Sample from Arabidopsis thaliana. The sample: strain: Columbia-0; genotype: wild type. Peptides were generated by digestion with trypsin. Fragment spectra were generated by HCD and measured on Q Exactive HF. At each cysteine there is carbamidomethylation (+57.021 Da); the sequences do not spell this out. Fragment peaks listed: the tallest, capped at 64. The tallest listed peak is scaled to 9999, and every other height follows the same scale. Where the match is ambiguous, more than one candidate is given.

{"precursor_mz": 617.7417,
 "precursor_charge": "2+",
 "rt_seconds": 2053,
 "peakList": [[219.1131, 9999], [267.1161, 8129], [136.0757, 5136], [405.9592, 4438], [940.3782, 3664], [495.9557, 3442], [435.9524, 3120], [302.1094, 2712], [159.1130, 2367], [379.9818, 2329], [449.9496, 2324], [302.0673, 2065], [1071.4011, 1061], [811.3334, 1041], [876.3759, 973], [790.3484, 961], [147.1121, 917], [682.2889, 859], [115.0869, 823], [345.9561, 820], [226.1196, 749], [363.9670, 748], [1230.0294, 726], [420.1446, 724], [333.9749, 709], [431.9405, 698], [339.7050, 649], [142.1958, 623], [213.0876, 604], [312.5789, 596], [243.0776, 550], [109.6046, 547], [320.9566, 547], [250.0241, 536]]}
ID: YMEEMEM[+15.9949]QK
Chance of being right: 0.70
Alternative assignments: YMEEM[+15.9949]EMQK - 0.30
Precursor neutral mass: 1233.469 Da
Ions assigned (first sequence): immonium Y 136.0757, y1 147.1121, a2 267.1161, y5 682.2889, y6 811.3334, y7-CH4SO 876.3759, y7 940.3782, y8 1071.4011